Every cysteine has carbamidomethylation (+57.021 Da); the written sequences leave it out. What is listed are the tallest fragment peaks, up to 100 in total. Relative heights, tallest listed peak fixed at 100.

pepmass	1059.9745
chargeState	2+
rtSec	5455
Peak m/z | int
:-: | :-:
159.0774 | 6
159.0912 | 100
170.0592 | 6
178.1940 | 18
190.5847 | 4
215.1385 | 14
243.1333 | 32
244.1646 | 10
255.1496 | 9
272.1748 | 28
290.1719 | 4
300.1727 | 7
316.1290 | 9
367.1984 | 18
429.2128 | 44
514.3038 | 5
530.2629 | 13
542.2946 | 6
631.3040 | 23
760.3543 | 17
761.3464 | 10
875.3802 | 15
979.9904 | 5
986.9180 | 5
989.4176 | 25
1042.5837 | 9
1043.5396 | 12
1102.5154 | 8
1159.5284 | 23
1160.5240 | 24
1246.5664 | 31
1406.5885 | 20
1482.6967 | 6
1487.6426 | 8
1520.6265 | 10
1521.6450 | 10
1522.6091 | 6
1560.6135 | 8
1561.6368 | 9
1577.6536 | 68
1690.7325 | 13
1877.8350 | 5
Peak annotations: 159.0912: immonium W, 215.1385: a2, 243.1333: b2, 272.1748: int WL-CO, 300.1727: int WL, 316.1290: int EW, 367.1984: y3, 429.2128: b3, 514.3038: a4, 530.2629: y4, 542.2946: b4, 631.3040: y5, 760.3543: y6, 875.3802: y7, 989.4176: y8, 1102.5154: y9, 1159.5284: y10, 1160.5240: y10 M+1, 1246.5664: y11, 1406.5885: y12, 1520.6265: y13, 1560.6135: y14-NH3, 1577.6536: y14, 1690.7325: y15
Plausible peptides:
1. LEWLGNCSGLNDETYGYK | 99%
Chemical formula: C93H135N23O32S
Calculated mass: 2117.9364 Da
Error: -0.9 ppm
Cleavages seen: 14 of 17
Protein: Sodium/potassium-transporting ATPase subunit beta-1 (ATP1B1, P05026)
Species: Homo sapiens
Precursor neutral mass: 2117.934 Da
Stretches of unproven order: L1-E2, G16-K18

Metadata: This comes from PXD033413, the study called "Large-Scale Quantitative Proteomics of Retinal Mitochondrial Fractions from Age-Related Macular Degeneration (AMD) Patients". Derived from Homo sapiens. Recorded for this sample: material: retinal pigment epithelium, organelle-enriched fraction; clinical group: early AMD (Minnesota Grading System stage 2). For digestion, trypsin was used. The instrument was Orbitrap Fusion Lumos.